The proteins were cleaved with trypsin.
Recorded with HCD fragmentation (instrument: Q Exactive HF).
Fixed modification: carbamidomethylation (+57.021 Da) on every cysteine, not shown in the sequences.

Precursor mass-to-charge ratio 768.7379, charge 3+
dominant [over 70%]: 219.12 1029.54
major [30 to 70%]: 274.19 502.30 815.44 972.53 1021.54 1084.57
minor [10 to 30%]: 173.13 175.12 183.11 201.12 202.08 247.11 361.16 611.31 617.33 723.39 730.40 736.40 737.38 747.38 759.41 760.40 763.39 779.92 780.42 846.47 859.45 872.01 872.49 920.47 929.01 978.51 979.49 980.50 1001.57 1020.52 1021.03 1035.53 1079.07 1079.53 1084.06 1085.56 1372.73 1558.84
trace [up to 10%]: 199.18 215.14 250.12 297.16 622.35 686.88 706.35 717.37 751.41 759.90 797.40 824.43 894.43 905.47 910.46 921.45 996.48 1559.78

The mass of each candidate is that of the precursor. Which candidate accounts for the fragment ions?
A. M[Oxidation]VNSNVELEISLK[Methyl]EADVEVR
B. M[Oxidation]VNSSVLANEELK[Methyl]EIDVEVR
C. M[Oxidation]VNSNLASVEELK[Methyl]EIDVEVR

The answer is C, M[Oxidation]VNSNLASVEELK[Methyl]EIDVEVR. Matched fragment ions of the b and y series: 10 for A, 17 for B and 20 for C.

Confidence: high, 90%
Annotated peaks:
175.12 y1
183.11 b2-CH4SO
202.08 int(NS)
219.12 a2
247.11 b2
274.19 y2
297.16 b3-CH4SO
361.16 b3
502.30 y4
617.33 y5
622.35 y10++
686.88 y11++
730.40 y6
736.40 y12++
779.92 y13++
815.44 y14++
859.45 y7
929.01 y16++
972.53 y17++
1001.57 y8
1021.03 y18-NH3++
1021.54 y18-NH3++ isotope
1029.54 y18++
1079.07 y19++
1372.73 y11
1558.84 y13